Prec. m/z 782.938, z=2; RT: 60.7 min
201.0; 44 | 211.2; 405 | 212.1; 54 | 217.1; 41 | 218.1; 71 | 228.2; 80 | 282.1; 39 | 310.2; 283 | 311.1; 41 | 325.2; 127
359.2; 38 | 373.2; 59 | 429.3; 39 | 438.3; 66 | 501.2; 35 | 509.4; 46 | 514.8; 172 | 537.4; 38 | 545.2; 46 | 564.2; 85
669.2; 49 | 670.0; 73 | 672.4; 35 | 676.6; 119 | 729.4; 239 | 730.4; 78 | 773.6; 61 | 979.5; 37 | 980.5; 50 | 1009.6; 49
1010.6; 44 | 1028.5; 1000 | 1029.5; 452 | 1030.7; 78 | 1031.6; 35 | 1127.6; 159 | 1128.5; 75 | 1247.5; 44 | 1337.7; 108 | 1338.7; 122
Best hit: NLPIVPSDGPISTVR, probability 0.90
Calculated monoisotopic mass: 1563.8621 Da
Intensity explained: 67%
Measured neutral mass: 1563.861 Da
Peak identities: 211.2: b2-NH3 | 228.2: b2 | 325.2: b3 | 438.3: b4 | 509.4: a5 | 514.8: y10^2 | 537.4: b5 | 564.2: y11^2 | 672.4: y6 | 729.4: y7 | 730.4: y7 M+1 | 1028.5: y10 | 1029.5: y10 M+1 | 1127.6: y11 | 1128.5: y11 M+1 | 1337.7: y13

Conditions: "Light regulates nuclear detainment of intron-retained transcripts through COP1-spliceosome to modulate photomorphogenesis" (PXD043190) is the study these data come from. Species of origin: Arabidopsis thaliana. The sample: genotype: DCS5 overexpression (YFP tag); treatment: immunoprecipitation bait DCS5 (YFP tag). Protein digestion was performed with trypsin. How were the spectra acquired? On Orbitrap Fusion, using HCD. Fragment tolerance: 0.5 m/z.